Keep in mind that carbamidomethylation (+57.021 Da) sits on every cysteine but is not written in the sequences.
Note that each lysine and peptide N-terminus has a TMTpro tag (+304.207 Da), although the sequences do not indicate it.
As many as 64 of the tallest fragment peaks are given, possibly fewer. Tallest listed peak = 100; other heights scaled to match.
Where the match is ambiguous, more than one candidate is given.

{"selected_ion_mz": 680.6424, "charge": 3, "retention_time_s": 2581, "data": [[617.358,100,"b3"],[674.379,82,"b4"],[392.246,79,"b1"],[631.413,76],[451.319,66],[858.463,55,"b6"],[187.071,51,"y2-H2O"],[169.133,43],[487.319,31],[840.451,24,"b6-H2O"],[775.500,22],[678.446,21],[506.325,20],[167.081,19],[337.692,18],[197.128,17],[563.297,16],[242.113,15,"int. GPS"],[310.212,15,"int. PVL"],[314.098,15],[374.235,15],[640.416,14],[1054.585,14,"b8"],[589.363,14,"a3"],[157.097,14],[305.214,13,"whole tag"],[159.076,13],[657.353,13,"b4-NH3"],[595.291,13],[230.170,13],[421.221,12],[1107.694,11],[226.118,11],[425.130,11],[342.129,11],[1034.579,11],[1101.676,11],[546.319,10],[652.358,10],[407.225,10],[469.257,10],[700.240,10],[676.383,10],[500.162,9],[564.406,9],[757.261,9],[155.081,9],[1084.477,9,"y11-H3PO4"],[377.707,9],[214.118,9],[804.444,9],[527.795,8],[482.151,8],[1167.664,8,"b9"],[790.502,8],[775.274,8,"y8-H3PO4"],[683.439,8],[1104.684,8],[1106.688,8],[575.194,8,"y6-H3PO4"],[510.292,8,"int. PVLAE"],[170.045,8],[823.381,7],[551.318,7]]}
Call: SPQGPSPVLAEDS(+79.97)EGEG
Conf.: fairly confident, 90%
Alternatives: none found
Chemical formula: C76[13C]7H132N19[15N]2O36P | Error: -0.2 ppm | Intensity explained: 42% | Backbone bonds with an ion: 6 of 16 | Measured neutral mass: 2038.905 Da

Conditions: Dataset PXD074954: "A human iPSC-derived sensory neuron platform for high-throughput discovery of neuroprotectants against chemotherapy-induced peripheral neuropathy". Organism(s): Homo sapiens. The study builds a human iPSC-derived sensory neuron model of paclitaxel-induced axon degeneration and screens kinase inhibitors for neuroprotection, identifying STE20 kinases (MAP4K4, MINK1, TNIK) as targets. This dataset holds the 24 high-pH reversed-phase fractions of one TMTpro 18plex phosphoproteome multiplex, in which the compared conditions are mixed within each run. Recorded for this sample: run type: fraction series; extract: Fe-NTA phosphopeptide enrichment; fraction: 7. Enzyme: trypsin. Acquired on Orbitrap Ascend with HCD.